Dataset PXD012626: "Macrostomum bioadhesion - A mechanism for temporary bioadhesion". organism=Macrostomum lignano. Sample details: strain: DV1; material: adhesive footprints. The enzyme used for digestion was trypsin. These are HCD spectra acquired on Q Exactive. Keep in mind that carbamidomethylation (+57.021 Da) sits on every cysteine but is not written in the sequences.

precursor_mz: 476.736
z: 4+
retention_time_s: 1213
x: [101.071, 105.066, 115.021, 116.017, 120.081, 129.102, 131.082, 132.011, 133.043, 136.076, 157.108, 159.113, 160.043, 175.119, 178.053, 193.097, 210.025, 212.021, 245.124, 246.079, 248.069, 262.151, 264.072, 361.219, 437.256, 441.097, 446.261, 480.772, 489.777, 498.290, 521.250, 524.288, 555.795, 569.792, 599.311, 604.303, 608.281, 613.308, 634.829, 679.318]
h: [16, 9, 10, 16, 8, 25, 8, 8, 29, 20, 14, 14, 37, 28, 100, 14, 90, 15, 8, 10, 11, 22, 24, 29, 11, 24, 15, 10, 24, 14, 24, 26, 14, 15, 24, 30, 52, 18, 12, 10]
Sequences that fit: {"RPPRPLSSSCSASCVSR": "near certain"}
Modified residues: only the fixed ones
Elemental formula: C75H130N28O26S2
Theoretical neutral mass: 1902.9152 Da
Precursor neutral mass: 1902.915 Da
Specificity: one end was not made by the enzyme
Order not fixed by the main ion series: R1-S8
Peak annotations:
mz,ion
133.043,Imm-C(cam)
157.108,y1-H2O
175.119,y1
245.124,y2-NH3
262.151,y2
361.219,y3
437.256,b8-H2O 2+
446.261,b8 2+
480.772,b9-H2O 2+
489.777,b9 2+
521.250,y4
569.792,b10 2+
604.303,b11-H2O 2+
608.281,y5
613.308,b11 2+
679.318,y6